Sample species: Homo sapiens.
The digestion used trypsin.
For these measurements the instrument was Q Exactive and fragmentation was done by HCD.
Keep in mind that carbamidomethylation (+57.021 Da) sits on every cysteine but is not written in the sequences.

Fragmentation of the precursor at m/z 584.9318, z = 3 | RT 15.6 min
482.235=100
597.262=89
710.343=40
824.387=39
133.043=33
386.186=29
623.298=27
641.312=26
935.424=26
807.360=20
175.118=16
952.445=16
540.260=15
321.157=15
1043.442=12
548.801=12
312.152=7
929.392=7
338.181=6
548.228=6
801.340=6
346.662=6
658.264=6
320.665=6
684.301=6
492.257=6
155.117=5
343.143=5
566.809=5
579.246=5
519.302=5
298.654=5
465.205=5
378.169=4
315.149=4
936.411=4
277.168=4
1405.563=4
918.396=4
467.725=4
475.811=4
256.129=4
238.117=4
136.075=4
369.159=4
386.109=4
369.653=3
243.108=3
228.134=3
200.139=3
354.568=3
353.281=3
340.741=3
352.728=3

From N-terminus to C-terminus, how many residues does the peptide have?
Length: 15 residues.

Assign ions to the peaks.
{"175.118": "y1", "338.181": "y2", "482.235": "y4", "597.262": "y5", "710.343": "y6", "824.387": "y7", "952.445": "y8", "684.301": "y12(2+)", "155.117": "b1", "315.149": "b2", "386.186": "b3", "540.260": "b5", "641.312": "b6", "321.157": "b6(2+)", "801.340": "b7", "929.392": "b8", "465.205": "b8(2+)", "1043.442": "b9", "807.360": "y7-17", "935.424": "y8-17", "467.725": "y8-18(2+)", "548.228": "y9-17(2+)", "369.159": "b3-17", "623.298": "b6-18", "312.152": "b6-18(2+)", "579.246": "precursor-17(3+)", "200.139": "int(NL-28)", "228.134": "int(NL)", "238.117": "int(PGT-18)", "243.108": "int(QN)", "256.129": "int(PGT)", "658.264": "int(PGTCQN)", "133.043": "imm. C(cam)", "136.075": "imm. Y"}

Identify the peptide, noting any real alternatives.
[Delta:H(2)C(2)]-KCAPGTCQNLDGSYR 0.90

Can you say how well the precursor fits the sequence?
Theoretical m/z = 584.9313, thus error = +0.9 ppm.

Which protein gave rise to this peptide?
Fibrillin-1 (FBN1, P35555), residues 1983 to 1997.